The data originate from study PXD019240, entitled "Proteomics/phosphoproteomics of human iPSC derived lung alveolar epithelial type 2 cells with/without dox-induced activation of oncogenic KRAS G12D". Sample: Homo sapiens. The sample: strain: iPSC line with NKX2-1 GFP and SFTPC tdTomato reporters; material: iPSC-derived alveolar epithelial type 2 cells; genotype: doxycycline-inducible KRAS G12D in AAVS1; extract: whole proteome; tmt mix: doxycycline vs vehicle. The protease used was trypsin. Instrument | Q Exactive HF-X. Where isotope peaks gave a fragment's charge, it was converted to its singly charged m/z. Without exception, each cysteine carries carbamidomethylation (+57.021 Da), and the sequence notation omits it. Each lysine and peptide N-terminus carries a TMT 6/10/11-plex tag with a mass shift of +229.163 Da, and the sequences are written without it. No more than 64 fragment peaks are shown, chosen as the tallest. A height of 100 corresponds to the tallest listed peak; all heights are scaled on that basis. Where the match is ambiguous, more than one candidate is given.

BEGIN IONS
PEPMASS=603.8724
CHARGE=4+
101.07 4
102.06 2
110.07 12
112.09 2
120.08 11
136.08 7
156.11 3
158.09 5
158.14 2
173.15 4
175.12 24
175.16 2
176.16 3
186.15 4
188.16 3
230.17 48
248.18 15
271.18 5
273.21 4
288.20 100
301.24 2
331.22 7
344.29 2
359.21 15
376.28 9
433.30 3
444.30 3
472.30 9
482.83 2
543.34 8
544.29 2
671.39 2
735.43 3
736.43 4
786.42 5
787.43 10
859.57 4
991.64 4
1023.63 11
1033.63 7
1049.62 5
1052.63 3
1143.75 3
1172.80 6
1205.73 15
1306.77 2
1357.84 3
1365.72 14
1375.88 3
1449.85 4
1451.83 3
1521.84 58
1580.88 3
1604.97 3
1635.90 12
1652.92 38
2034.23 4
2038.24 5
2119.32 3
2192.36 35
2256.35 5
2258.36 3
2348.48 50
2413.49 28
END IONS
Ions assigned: y1+ +K at 376.28; b1+ +T at 331.22; b5+ at 991.64; b7+ +VD at 1205.73; y6-CH4SO+ at 1143.75; y8-CH4SO+ at 1357.84; immonium E at 102.06; immonium F at 120.08; tag ion at 230.17
Assignment: TFKGVVDVVM[+15.9949]KEK [probable, 90%]
Modifications: oxidation on M10
Calculated monoisotopic mass: 2411.4633 Da
Explained intensity: 15%
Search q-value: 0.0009
From protein: Ribosome-releasing factor 2, mitochondrial (GFM2, Q969S9)
Protein's organism: Homo sapiens
Residues the ladder does not order: F2-V5, V6-D7, V8-E12